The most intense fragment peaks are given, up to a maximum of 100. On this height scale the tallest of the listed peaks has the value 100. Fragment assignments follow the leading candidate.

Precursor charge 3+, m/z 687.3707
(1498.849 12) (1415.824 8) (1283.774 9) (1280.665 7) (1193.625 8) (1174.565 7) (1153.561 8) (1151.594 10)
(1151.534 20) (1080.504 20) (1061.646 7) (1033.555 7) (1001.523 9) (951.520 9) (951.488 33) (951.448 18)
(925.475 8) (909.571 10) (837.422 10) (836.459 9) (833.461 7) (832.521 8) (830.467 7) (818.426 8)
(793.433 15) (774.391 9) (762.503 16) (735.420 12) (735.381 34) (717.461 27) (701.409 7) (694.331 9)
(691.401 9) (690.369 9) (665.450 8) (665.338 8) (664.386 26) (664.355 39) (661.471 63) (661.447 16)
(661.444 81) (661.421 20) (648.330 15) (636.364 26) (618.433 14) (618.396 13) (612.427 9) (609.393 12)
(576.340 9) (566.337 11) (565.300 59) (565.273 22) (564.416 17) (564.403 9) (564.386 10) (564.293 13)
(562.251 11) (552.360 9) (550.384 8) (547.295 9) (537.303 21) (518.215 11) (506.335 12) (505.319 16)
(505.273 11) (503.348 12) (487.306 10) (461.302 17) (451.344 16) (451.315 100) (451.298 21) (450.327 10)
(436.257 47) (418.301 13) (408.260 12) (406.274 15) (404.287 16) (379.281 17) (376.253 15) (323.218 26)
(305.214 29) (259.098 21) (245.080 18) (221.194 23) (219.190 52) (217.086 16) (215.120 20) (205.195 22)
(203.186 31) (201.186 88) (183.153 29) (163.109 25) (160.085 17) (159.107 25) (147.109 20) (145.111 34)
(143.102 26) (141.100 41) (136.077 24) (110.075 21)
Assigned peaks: y1 451.315; y2 564.403; y3 661.447; y4 762.503; y5 909.571; b1 436.257; b2 565.300; b3 664.355; b5 836.459; b6 951.488; b7 1080.504; b8 1151.534; y10-NH3++ 690.369; b2-H2O 547.295; b5-H2O 818.426; a1 408.260; a2 537.303; a3 636.364; tag ion 305.214
Call: [iTRAQ8plex]-MEVATDEAFTPIK[iTRAQ8plex]
Conf.: firm, 99%
Next best: none
Chemical formula: C78[13C]14H150N20[15N]2O28S; Calculated mass: 2059.1121 Da; Cleavages seen: 11 of 12; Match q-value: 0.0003

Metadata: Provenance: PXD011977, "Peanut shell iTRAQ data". The sample analysed here came from Arachis hypogaea. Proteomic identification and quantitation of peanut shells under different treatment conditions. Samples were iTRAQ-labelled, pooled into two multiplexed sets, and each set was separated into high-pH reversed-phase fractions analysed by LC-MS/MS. Experimental condition: run type: fraction series; material: shell; extract: high-pH reversed-phase peptide fraction; itraq channels: mixed treatment conditions. The enzyme used for digestion was trypsin. The instrument used was TripleTOF 5600.